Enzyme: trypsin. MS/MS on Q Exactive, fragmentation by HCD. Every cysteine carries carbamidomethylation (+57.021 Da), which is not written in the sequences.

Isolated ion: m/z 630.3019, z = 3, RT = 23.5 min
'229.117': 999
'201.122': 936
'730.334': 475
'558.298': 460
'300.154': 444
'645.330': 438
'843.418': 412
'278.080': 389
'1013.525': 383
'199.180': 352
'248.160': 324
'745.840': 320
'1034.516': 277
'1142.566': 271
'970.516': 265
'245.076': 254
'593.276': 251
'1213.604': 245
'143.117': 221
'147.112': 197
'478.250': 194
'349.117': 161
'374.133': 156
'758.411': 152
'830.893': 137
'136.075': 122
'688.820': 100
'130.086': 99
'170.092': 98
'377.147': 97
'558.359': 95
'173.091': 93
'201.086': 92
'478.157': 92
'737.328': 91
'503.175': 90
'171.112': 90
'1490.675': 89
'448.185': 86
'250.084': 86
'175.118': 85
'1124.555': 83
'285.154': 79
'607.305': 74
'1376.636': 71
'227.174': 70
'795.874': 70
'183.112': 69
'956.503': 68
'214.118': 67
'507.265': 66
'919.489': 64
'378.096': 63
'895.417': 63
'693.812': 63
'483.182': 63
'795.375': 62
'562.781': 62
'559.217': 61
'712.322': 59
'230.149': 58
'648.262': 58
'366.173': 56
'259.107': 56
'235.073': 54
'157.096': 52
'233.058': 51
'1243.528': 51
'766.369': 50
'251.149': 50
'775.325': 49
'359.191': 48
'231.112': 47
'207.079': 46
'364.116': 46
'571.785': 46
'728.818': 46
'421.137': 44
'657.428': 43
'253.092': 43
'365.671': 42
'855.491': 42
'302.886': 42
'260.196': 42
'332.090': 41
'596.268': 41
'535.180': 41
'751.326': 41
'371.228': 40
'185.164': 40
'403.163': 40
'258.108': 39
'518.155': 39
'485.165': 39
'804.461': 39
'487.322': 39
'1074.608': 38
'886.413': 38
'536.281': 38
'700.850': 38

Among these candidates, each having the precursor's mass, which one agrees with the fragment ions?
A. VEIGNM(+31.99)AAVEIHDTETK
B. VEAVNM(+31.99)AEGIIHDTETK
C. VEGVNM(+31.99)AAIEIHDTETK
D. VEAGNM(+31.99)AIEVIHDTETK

The peptide is VEAVNM(+31.99)AEGIIHDTETK (B).

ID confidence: 0.90
Peak identities:
229.117: b2
201.122: a2
730.334: y6
300.154: b3
843.418: y7
278.080: internal NM(+31.99)
1013.525: y9
199.180: internal II-28
248.160: y2
745.840: y13^2
1142.566: y10
593.276: y5
1213.604: y11
143.117: internal AV-28
147.112: y1
478.250: y4
349.117: internal NM(+31.99)A
830.893: y15^2
688.820: y12^2
130.086: y1-17
377.147: internal VNM(+31.99)
173.091: internal EA-28
201.086: internal EA
478.157: internal NM(+31.99)AE
737.328: y13-17^2
171.112: internal AV
1490.675: y13
448.185: internal AVNM(+31.99)
250.084: internal NM(+31.99)-28
1124.555: y10-18
285.154: internal AVN
607.305: y11^2
1376.636: y12
227.174: internal II
795.874: y14^2 iso1
956.503: y8
214.118: internal VN
507.265: y9^2
895.417: y16^2
483.182: internal HDTE
795.375: y14^2
562.781: y10-18^2
712.322: y6-18
230.149: y2-18
366.173: internal IHD
235.073: internal M(+31.99)A
251.149: internal IH
359.191: y3-18
231.112: y4-17^2
207.079: internal M(+31.99)A-28
364.116: internal M(+31.99)AE
571.785: y10^2
421.137: internal M(+31.99)AEG
253.092: internal HD
365.671: y6^2
258.108: internal AEG
886.413: y16-18^2